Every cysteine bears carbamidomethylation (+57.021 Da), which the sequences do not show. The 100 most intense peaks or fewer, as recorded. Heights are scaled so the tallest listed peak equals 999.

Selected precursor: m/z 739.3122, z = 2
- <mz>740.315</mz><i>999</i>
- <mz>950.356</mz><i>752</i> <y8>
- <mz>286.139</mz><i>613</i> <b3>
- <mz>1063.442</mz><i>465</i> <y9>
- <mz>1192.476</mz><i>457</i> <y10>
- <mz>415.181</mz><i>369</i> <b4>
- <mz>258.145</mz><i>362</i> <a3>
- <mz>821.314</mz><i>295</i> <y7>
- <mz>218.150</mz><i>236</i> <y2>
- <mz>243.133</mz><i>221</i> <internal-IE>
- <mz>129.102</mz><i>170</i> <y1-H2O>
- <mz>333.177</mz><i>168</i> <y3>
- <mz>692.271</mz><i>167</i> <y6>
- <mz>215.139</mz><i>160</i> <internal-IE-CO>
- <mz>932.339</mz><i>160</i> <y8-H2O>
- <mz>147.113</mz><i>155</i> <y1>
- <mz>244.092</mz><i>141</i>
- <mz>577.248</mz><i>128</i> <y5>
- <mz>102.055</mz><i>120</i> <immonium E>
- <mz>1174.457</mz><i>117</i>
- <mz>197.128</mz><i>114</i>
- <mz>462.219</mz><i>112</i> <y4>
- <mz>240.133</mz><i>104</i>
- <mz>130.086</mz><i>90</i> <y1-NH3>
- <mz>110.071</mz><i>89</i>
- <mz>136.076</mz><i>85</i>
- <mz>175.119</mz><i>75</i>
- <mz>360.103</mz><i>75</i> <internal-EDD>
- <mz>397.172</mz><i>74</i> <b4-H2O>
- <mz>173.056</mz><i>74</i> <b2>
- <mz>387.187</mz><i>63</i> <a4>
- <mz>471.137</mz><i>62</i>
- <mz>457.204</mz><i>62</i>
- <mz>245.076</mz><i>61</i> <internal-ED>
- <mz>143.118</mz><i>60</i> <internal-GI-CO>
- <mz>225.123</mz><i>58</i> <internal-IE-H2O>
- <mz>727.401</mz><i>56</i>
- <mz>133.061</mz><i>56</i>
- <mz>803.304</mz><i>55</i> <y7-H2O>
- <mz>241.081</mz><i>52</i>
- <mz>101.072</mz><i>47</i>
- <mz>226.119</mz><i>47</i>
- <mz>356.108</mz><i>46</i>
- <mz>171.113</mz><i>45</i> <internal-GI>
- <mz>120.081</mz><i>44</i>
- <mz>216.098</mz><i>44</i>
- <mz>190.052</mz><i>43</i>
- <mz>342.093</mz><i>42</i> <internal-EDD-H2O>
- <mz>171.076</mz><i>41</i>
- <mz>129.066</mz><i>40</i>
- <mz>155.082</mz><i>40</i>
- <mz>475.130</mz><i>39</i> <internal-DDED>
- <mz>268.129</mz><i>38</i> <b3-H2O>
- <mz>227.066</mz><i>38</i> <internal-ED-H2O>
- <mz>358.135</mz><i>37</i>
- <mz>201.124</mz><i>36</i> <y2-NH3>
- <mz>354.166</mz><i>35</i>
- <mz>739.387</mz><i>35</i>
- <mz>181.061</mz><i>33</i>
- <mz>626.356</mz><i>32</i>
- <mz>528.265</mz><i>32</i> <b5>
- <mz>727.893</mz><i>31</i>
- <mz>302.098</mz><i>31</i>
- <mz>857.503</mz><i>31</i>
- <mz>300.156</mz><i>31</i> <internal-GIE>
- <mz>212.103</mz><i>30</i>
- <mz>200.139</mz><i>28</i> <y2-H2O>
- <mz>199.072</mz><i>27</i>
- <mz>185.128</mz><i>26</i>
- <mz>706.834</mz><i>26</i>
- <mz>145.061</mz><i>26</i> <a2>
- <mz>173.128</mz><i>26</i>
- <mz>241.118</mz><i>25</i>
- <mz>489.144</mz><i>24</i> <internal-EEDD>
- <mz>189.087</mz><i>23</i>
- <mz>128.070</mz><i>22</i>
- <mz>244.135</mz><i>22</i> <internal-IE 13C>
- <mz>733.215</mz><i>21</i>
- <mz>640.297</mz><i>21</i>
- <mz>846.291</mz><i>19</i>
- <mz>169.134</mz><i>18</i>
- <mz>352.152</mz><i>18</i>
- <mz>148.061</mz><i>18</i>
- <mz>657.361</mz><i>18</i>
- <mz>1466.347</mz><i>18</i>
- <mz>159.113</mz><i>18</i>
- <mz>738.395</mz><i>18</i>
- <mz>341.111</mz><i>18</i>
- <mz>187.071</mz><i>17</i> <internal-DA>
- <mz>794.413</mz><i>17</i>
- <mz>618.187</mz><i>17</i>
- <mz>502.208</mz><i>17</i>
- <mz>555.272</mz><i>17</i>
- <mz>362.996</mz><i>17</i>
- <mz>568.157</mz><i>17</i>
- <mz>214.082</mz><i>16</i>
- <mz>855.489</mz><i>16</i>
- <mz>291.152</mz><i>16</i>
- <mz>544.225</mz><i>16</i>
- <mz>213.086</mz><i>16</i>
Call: DGIEIEEDDEDAK (confidence 0.99)
Mass error: -0.4 ppm
Share of listed intensity explained: 65%
Bond coverage: 11 of 12
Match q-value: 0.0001
Source protein: Myomesin 1A (skelemin) (myom1a, A0A8M1NUG4)
Precursor neutral mass: 1476.610 Da

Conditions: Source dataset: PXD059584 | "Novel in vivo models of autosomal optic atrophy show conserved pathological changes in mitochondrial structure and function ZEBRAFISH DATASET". The sample derives from Danio rerio. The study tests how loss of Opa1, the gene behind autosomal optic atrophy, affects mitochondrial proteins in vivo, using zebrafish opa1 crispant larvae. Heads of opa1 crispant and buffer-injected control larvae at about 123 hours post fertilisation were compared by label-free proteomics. The sample: material: larval heads. The enzyme used for digestion was trypsin. Data acquired on Q Exactive. Multiply charged fragments may be listed at their singly charged m/z, since the data were charge-deconvoluted.